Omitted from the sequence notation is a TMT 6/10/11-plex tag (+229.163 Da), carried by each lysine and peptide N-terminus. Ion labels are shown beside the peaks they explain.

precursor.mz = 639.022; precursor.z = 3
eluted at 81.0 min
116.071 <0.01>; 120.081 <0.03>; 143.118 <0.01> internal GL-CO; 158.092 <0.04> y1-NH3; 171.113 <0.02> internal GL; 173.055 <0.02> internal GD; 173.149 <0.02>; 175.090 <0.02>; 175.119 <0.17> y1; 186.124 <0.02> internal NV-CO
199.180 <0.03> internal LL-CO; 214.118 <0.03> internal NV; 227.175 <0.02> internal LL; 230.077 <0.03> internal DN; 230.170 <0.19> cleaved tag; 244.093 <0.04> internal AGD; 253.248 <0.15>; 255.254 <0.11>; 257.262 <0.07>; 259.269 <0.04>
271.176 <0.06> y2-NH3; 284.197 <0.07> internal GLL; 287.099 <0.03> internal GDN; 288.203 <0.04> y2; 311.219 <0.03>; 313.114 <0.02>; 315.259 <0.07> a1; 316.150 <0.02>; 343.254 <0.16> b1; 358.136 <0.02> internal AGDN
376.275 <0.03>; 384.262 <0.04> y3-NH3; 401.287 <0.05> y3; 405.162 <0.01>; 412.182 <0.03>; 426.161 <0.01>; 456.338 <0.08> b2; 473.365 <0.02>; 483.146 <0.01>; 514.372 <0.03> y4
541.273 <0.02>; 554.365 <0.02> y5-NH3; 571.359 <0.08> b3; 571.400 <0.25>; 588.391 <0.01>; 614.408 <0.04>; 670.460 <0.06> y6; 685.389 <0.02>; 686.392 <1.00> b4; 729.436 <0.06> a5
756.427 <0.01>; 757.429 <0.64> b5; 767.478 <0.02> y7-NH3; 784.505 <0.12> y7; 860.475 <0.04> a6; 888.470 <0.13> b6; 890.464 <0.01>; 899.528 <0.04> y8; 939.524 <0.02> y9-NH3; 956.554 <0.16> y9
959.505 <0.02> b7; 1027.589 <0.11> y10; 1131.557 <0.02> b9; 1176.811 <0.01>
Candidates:
#1 ILDDAMAGDNVGLLLR (99%)
Intensity explained: 79%
Cleavages seen: 14 of 15
Precursor neutral mass: 1914.044 Da
Residues the ladder does not order: V11-G12

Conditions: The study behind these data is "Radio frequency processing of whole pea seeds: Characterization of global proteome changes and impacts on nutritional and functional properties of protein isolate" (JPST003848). The sample under study is from Lathyrus oleraceus subsp. oleraceus. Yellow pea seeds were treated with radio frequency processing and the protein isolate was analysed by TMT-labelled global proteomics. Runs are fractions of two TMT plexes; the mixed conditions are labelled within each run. Sample conditions: material: seed protein isolate. enzyme=trypsin. Which instrument? Q Exactive.